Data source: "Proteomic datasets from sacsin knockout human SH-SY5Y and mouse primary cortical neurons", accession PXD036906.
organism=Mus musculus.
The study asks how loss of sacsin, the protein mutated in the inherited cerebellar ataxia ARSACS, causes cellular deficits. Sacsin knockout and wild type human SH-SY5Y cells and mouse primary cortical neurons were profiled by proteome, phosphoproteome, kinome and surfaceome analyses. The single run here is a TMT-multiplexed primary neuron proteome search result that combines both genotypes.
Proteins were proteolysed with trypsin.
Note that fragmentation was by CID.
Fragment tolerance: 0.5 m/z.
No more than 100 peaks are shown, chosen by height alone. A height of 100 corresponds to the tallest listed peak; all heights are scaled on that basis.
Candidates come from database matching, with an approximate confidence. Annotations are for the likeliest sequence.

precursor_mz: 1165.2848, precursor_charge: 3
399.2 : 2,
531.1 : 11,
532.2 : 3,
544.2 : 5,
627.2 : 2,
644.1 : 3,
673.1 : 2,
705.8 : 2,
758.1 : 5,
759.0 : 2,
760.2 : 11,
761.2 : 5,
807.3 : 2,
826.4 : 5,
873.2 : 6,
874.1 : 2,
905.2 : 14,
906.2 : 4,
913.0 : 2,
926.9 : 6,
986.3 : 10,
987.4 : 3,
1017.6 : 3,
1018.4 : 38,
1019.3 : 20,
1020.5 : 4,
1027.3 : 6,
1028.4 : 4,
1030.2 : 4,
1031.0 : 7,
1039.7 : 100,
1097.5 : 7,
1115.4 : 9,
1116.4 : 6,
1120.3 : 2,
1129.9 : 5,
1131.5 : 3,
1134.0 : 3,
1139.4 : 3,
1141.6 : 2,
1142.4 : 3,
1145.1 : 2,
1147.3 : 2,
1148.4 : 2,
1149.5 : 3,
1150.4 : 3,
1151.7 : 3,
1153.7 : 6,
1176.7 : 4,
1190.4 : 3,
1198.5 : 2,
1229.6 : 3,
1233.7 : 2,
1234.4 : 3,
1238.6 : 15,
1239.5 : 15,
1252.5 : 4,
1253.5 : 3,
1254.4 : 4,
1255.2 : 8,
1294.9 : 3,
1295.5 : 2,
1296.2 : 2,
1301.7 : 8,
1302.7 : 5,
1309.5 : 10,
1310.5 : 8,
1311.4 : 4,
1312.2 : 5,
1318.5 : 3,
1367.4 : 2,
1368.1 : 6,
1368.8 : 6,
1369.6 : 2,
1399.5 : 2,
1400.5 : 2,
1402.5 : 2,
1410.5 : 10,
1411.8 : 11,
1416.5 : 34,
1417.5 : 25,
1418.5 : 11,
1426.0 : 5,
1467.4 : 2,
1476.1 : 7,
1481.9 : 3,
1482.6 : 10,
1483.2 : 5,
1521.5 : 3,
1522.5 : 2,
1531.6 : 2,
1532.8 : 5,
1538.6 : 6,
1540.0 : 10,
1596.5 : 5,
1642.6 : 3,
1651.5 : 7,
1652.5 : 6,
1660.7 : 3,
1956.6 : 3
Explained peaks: 544.2 y4, 673.1 y5, 760.2 y6, 873.2 y7, 986.3 y8, 1115.4 y9, 1252.5 y10, 1309.5 y11, 1410.5 y12, 1538.6 y13, 1039.7 y18++, 1238.6 y22++, 1294.9 y23++, 1482.6 y26++, 1540.0 y27++, 531.1 b3, 644.1 b4, 758.1 b5, 905.2 b6, 1018.4 b7, 1416.5 b11, 1642.6 b13, 1399.5 b11-NH3, 532.2 b3 M+1, 759.0 b5 M+1, 761.2 y6 M+1, 874.1 y7 M+1, 906.2 b6 M+1, 987.4 y8 M+1, 1019.3 b7 M+1, 1116.4 y9 M+1, 1253.5 y10 M+1, 1310.5 y11 M+1, 1400.5 b11-NH3 M+1, 1417.5 b11 M+1
Candidate sequences:
#1 (tmt)-SVDLNFLPSVDPETVLQTGHELLSELQQR [high]
PTMs: a TMT 6/10/11-plex tag on the N-terminus
Precursor error: +0.6 ppm
Explained intensity: 59%
Bonds covered: 18 of 28
Source protein: SEC14 domain and spectrin repeat-containing protein 1 (Sestd1, Q80UK0)
Protein positions: 195-223
Organism: Mus musculus
Stretches of unproven order: S1-V2, P8-D11, P12-E13, T14-L16, L26-R29